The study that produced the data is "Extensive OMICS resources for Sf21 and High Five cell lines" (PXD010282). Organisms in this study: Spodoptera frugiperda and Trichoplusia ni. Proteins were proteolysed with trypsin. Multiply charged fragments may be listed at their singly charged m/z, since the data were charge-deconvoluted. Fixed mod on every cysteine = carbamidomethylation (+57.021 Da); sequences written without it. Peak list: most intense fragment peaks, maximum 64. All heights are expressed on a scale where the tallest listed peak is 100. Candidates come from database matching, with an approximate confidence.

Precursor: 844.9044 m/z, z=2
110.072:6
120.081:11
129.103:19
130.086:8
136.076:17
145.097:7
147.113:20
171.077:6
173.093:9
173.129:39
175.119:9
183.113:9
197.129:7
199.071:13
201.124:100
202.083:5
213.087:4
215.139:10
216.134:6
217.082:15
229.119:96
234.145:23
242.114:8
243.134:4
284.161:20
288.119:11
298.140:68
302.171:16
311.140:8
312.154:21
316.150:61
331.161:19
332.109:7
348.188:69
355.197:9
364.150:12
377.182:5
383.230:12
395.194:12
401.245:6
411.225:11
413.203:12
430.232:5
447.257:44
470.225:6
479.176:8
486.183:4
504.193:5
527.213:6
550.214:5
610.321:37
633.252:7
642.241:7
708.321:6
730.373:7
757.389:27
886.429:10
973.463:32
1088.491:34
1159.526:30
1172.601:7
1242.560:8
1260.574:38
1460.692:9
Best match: VESLTADSEFYVNSK
Confidence: 99%
Not ruled out: -
PTMs: none | Chemical formula: C74H113N17O28 | Precursor mass error: +0.1 ppm | Bond coverage: 13 of 14 | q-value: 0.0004 | Neutral mass: 1687.794 Da | Order not shown by the fragments: V1-E2
Fragment assignments: 120.08 F immonium, 129.10 y1-H2O, 130.09 y1-NH3, 136.08 Y immonium, 145.10 internal TA-CO, 147.11 y1, 173.09 internal TA, 197.13 internal LT-H2O, 199.07 internal ES-H2O, 201.12 a2, 202.08 internal NS, 215.14 internal LT, 216.13 y2-H2O, 217.08 internal ES, 229.12 b2, 234.15 y2, 284.16 internal SLT-H2O, 288.12 internal TAD, 298.14 b3-H2O, 302.17 internal SLT, 311.14 internal FY, 316.15 b3, 331.16 y3-NH3, 332.11 internal DSE, 348.19 y3, 364.15 internal SEF, 377.18 internal YVN, 411.23 b4-H2O, 430.23 y4-NH3, 447.26 y4, 479.18 internal DSEF, 527.21 internal SEFY, 610.32 y5, 757.39 y6, 886.43 y7, 973.46 y8, 1088.49 y9, 1159.53 y10, 1242.56 b11, 1260.57 y11, 1460.69 y13